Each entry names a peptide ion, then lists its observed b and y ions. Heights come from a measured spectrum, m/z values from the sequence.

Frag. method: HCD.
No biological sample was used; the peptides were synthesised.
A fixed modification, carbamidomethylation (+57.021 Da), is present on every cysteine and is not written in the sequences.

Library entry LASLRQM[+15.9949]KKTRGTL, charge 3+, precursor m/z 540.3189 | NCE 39
- 132.102 ... 5 (y1)
- 185.128 ... 35 (b2)
- 272.160 ... 5 (b3)
- 402.259 ... 2 (y7(2+))
- 446.272 ... 8 (y4)
- 541.346 ... 10 (b5)
- 547.320 ... 30 (y5)
- 617.856 ... 8 (y10(2+))
- 665.393 ... 18 (b11(2+))
- 669.404 ... 5 (b6)
- 674.398 ... 8 (y11(2+))
- 675.415 ... 40 (y6)
- 717.914 ... 83 (y12(2+))
- 744.427 ... 12 (b13(2+))
- 753.433 ... 100 (y13(2+))
- 803.510 ... 12 (y7)

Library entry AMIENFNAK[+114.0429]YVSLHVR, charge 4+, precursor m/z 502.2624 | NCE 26
- 175.119 ... 6 (y1)
- 203.085 ... 43 (b2)
- 206.127 ... 5 (y3(2+))
- 274.187 ... 3 (y2)
- 306.185 ... 4 (y5(2+))
- 316.169 ... 5 (b3)
- 355.719 ... 8 (y6(2+))
- 396.228 ... 6 (y9(3+))
- 411.246 ... 14 (y3)
- 434.242 ... 3 (y10(3+))
- 437.251 ... 17 (y7(2+))
- 483.265 ... 7 (y11(3+))
- 524.330 ... 9 (y4)
- 564.294 ... 27 (y13(3+))
- 593.838 ... 24 (y9(2+))
- 601.988 ... 100 (y14(3+))
- 611.362 ... 39 (y5)
- 645.668 ... 11 (y15(3+))
- 650.860 ... 27 (y10(2+))
- 724.394 ... 30 (y11(2+))
- 781.415 ... 81 (y12(2+))
- 845.937 ... 55 (y13(2+))
- 873.494 ... 20 (y7)

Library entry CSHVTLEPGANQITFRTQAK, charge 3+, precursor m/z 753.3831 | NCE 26
- 147.113 ... 10 (y1)
- 218.150 ... 7 (y2)
- 248.070 ... 2 (b2)
- 385.129 ... 35 (b3)
- 447.256 ... 2 (y4)
- 482.782 ... 2 (y8(2+))
- 484.197 ... 37 (b4)
- 491.227 ... 2 (b9(2+))
- 526.745 ... 5 (b10(2+))
- 546.812 ... 3 (y9(2+))
- 583.767 ... 3 (b11(2+))
- 585.245 ... 10 (b5)
- 603.833 ... 9 (y10(2+))
- 647.796 ... 17 (b12(2+))
- 698.329 ... 11 (b6)
- 704.338 ... 3 (b13(2+))
- 716.389 ... 84 (y13(2+))
- 750.426 ... 6 (y6)
- 754.862 ... 2 (b14(2+))
- 780.910 ... 22 (y14(2+))
- 827.372 ... 42 (b7)
- 837.452 ... 21 (y15(2+))
- 851.473 ... 27 (y7)
- 887.976 ... 100 (y16(2+))
- 906.446 ... 2 (b16(2+))
- 937.510 ... 40 (y17(2+))
- 964.557 ... 16 (y8)
- 1006.040 ... 9 (y18(2+))
- 1021.000 ... 7 (b18(2+))
- 1052.483 ... 9 (b10)
- 1056.518 ... 7 (b19(2+))
- 1092.616 ... 6 (y9)

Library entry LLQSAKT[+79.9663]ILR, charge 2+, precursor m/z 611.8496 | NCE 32
- 175.119 ... 75 (y1)
- 227.175 ... 92 (b2)
- 288.203 ... 47 (y2)
- 355.234 ... 53 (b3)
- 355.702 ... 4 (y5(2+))
- 401.287 ... 59 (y3)
- 434.736 ... 12 (y7(2+))
- 442.266 ... 14 (b4)
- 498.766 ... 60 (y8(2+))
- 513.303 ... 54 (b5)
- 555.308 ... 88 (y9(2+))
- 582.301 ... 9 (y4)
- 641.398 ... 9 (b6)
- 710.396 ... 15 (y5)
- 781.433 ... 32 (y6)
- 822.412 ... 5 (b7)
- 868.465 ... 100 (y7)
- 996.524 ... 11 (y8)
- 1048.580 ... 4 (b9)
- 1109.608 ... 5 (y9)

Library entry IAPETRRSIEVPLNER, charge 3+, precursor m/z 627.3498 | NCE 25
- 175.119 ... 26 (y1)
- 185.128 ... 7 (b2)
- 314.674 ... 3 (y5(2+))
- 412.741 ... 3 (b7(2+))
- 456.257 ... 6 (b8(2+))
- 577.320 ... 58 (b10(2+))
- 606.838 ... 3 (y10(2+))
- 626.854 ... 100 (b11(2+))
- 727.410 ... 12 (y6)
- 731.922 ... 8 (b13(2+))
- 788.944 ... 6 (b14(2+))
- 848.460 ... 11 (y14(2+))
- 853.465 ... 30 (b15(2+))

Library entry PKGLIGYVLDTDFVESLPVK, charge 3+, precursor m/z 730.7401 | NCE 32
- 147.113 ... 15 (y1)
- 226.155 ... 14 (b2)
- 246.181 ... 5 (y2)
- 283.176 ... 3 (b3)
- 343.234 ... 100 (y3)
- 365.218 ... 4 (b7(2+))
- 386.234 ... 2 (y7(2+))
- 396.261 ... 10 (b4)
- 414.753 ... 4 (b8(2+))
- 456.318 ... 14 (y4)
- 459.768 ... 2 (y8(2+))
- 509.345 ... 22 (b5)
- 528.808 ... 13 (b10(2+))
- 543.350 ... 29 (y5)
- 566.366 ... 9 (b6)
- 579.332 ... 2 (b11(2+))
- 636.845 ... 17 (b12(2+))
- 672.393 ... 59 (y6)
- 710.380 ... 2 (b13(2+))
- 729.429 ... 38 (b7)
- 771.461 ... 42 (y7)
- 828.498 ... 46 (b8)
- 918.529 ... 23 (y8)
- 941.582 ... 9 (b9)
- 1033.556 ... 17 (y9)
- 1056.609 ... 7 (b10)
- 1134.604 ... 13 (y10)
- 1157.656 ... 2 (b11)
- 1249.631 ... 19 (y11)
- 1272.683 ... 8 (b12)
- 1362.715 ... 8 (y12)
- 1419.752 ... 4 (b13)

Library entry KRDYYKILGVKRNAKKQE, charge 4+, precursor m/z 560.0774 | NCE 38
- 148.060 ... 24 (y1)
- 276.119 ... 32 (y2)
- 282.150 ... 8 (b4(2+))
- 285.203 ... 16 (b2)
- 363.682 ... 4 (b5(2+))
- 400.230 ... 40 (b3)
- 404.214 ... 36 (y3)
- 424.258 ... 12 (y11(3+))
- 427.730 ... 100 (b6(2+))
- 484.272 ... 80 (b7(2+))
- 501.296 ... 4 (y8(2+))
- 532.309 ... 8 (y4)
- 540.814 ... 16 (b8(2+))
- 550.830 ... 8 (y9(2+))
- 563.294 ... 28 (b4)
- 579.341 ... 72 (y10(2+))
- 612.032 ... 4 (b15(3+))
- 635.883 ... 92 (y11(2+))
- 654.730 ... 4 (b16(3+))
- 692.425 ... 36 (y12(2+))
- 726.357 ... 80 (b5)
- 756.473 ... 16 (y13(2+))
- 854.452 ... 68 (b6)
- 873.490 ... 4 (y7)
- 917.544 ... 8 (b15(2+))
- 967.536 ... 8 (b7)
- 1001.585 ... 4 (y8)
- 1157.675 ... 8 (y10)

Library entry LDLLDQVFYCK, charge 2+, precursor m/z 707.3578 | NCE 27
- 147.113 ... 8 (y1)
- 229.118 ... 40 (b2)
- 307.143 ... 30 (y2)
- 342.202 ... 75 (b3)
- 455.286 ... 6 (b4)
- 470.207 ... 35 (y3)
- 536.760 ... 2 (y8(2+))
- 570.313 ... 6 (b5)
- 593.302 ... 10 (y9(2+))
- 617.275 ... 47 (y4)
- 698.372 ... 6 (b6)
- 716.344 ... 22 (y5)
- 797.440 ... 7 (b7)
- 844.402 ... 22 (y6)
- 944.509 ... 3 (b8)
- 959.429 ... 100 (y7)
- 1072.513 ... 50 (y8)
- 1107.572 ... 1 (b9)
- 1185.597 ... 20 (y9)
- 1300.624 ... 14 (y10)

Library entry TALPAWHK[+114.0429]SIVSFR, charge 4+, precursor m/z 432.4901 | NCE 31
- 173.092 ... 58 (b2)
- 175.119 ... 25 (y1)
- 205.113 ... 1 (y3(2+))
- 254.648 ... 4 (y4(2+))
- 286.176 ... 8 (b3)
- 322.187 ... 11 (y2)
- 409.219 ... 100 (y3)
- 475.775 ... 5 (y7(2+))
- 481.261 ... 39 (y11(3+))
- 508.288 ... 78 (y4)
- 518.281 ... 2 (b13(3+))
- 544.304 ... 18 (y8(2+))
- 621.372 ... 12 (y5)
- 637.344 ... 17 (y9(2+))
- 672.862 ... 21 (y10(2+))
- 708.404 ... 25 (y6)
- 721.389 ... 44 (y11(2+))
- 950.542 ... 12 (y7)
- 1087.601 ... 4 (y8)

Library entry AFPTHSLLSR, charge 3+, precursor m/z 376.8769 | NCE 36
- 175.119 ... 35 (y1)
- 219.113 ... 5 (b2)
- 262.151 ... 31 (y2)
- 356.709 ... 26 (y6(2+))
- 375.235 ... 24 (y3)
- 407.233 ... 4 (y7(2+))
- 488.319 ... 28 (y4)
- 575.351 ... 100 (y5)
- 712.410 ... 27 (y6)
- 813.458 ... 14 (y7)

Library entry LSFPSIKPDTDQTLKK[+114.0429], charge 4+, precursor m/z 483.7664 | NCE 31
- 201.123 ... 57 (b2)
- 261.156 ... 24 (y1)
- 389.251 ... 24 (y2)
- 445.245 ... 5 (b4)
- 502.335 ... 21 (y3)
- 528.958 ... 100 (y13(3+))
- 577.981 ... 7 (y14(3+))
- 580.301 ... 22 (y9(2+))
- 603.382 ... 36 (y4)
- 644.349 ... 22 (y10(2+))
- 700.891 ... 11 (y11(2+))
- 731.441 ... 14 (y5)
- 744.407 ... 53 (y12(2+))
- 792.933 ... 95 (y13(2+))
- 846.468 ... 5 (y6)
- 947.516 ... 7 (y7)
- 1159.595 ... 38 (y9)

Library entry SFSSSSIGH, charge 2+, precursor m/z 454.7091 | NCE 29
- 156.077 ... 18 (y1)
- 207.111 ... 100 (y4(2+))
- 213.098 ... 27 (y2)
- 235.108 ... 17 (b2)
- 322.140 ... 3 (b3)
- 326.182 ... 6 (y3)
- 413.214 ... 6 (y4)
- 500.246 ... 9 (y5)
- 587.278 ... 11 (y6)
- 674.310 ... 49 (y7)

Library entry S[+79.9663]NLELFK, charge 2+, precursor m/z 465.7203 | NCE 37
- 147.113 ... 91 (y1)
- 282.049 ... 4 (b2)
- 294.181 ... 100 (y2)
- 395.133 ... 2 (b3)
- 407.265 ... 49 (y3)
- 536.308 ... 48 (y4)
- 649.392 ... 30 (y5)
- 763.435 ... 6 (y6)